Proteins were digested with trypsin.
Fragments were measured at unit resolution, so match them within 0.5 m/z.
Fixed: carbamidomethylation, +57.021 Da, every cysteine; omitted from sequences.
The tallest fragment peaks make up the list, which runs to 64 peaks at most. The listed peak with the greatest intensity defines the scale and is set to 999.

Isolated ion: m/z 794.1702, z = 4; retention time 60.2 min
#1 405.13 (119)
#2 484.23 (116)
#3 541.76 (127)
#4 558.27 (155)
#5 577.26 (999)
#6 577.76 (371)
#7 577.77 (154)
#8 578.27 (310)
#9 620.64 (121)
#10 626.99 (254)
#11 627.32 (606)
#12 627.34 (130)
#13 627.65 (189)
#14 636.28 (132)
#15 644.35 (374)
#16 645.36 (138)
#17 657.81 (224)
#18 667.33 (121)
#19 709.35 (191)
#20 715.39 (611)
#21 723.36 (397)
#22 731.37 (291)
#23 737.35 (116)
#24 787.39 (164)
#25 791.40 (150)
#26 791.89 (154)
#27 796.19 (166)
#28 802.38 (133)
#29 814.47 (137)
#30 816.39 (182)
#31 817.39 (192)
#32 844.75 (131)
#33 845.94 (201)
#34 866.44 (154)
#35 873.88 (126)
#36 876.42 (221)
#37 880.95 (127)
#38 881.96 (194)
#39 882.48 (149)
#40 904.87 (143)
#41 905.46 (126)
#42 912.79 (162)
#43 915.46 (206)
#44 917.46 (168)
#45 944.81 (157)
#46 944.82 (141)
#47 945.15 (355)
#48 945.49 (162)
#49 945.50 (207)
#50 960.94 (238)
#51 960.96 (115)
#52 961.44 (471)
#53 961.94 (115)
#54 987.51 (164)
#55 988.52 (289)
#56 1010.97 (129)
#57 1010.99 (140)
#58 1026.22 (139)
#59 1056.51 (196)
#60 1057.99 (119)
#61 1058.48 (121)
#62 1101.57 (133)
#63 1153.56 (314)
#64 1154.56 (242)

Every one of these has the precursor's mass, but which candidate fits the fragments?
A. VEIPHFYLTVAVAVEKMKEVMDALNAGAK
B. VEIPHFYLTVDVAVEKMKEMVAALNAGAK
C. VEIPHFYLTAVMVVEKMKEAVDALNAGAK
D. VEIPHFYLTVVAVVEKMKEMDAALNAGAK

B, i.e. VEIPHFYLTVDVAVEKMKEMVAALNAGAK. Ion types: b and y; matched: 10 for A, 19 for B, 10 for C and 10 for D.

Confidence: 99%
What each peak is: y(7) at 644.35; y(8) at 715.39; y(9) at 814.47; y(10) at 945.50; y(14)^2+ at 731.37; y(15)^2+ at 796.19; y(16)^2+ at 845.94; y(17)^2+ at 880.95; y(19)^2+ at 988.52; y(26)^3+ at 945.15; b(6) at 723.36; b(11)^2+ at 657.81; y(7)-NH3 at 627.32; y(11)-H2O at 1056.51; y(7) iso1 at 645.36